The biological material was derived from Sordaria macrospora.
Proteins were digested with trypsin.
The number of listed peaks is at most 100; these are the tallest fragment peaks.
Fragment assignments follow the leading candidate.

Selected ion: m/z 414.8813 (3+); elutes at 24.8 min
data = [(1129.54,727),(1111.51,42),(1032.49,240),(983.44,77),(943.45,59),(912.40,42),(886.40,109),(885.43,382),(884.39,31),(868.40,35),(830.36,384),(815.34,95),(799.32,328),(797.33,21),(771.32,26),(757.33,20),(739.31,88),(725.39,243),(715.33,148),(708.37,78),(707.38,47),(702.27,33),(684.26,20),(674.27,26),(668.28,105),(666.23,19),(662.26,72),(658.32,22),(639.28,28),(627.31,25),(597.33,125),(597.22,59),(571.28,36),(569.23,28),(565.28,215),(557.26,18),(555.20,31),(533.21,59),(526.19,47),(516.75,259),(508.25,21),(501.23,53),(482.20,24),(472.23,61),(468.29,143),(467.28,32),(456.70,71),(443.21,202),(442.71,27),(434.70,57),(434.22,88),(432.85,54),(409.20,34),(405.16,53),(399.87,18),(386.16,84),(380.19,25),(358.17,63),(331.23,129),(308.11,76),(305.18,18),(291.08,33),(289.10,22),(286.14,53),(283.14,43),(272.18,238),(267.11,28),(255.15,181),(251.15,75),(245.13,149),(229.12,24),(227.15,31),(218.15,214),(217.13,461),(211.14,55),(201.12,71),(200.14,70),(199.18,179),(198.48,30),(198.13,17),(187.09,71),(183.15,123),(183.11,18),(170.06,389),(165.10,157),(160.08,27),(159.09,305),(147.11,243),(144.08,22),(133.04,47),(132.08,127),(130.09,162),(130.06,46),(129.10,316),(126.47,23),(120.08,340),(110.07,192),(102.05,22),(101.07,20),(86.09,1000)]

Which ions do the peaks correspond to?
147.11 [y(1)]; 218.15 [y(2)]; 331.23 [y(3)]; 468.29 [y(4)]; 597.33 [y(5)]; 725.39 [y(6)]; 885.43 [y(7)]; 443.21 [y(7)^2]; 1032.49 [y(8)]; 516.75 [y(8)^2]; 1129.54 [y(9)]; 565.28 [y(9)^2]; 211.14 [b(2)]; 912.40 [b(7)]; 456.70 [b(7)^2]; 129.10 [y(1)-H2O]; 130.09 [y(1)-NH3]; 201.12 [y(2)-NH3]; 707.38 [y(6)-H2O]; 708.37 [y(6)-NH3]; 868.40 [y(7)-NH3]; 434.70 [y(7)-NH3^2]; 757.33 [b(6)-H2O]; 183.15 [a(2)]; 217.13 [internal-PF-CO]; 245.13 [internal-PF]; 251.15 [internal-HL]; 267.11 [internal-EH]; 289.10 [internal-C[Carbamidomethyl]Q]; 308.11 [internal-FC[Carbamidomethyl]]; 380.19 [internal-EHL]; 405.16 [internal-PFC[Carbamidomethyl]]; 508.25 [internal-QEHL]; 533.21 [internal-PFC[Carbamidomethyl]Q]; 555.20 [internal-C[Carbamidomethyl]QEH]; 662.26 [internal-PFC[Carbamidomethyl]QE]; 799.32 [internal-PFC[Carbamidomethyl]QEH]; 101.07 [immonium Q]; 102.05 [immonium E]; 110.07 [immonium H]; 120.08 [immonium F]; 133.04 [immonium C(cam)]

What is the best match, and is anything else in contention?
LPFC[Carbamidomethyl]QEHLAK
Assignment confidence: 0.99
Close rivals: none close

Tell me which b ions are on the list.
b2 and b7.

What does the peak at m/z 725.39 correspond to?
m/z 725.39 is y(6): the last 6 residues (QEHLAK), charge 1+.

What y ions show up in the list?
y1, y2, y3, y4, y5, y6, y7, y8 and y9.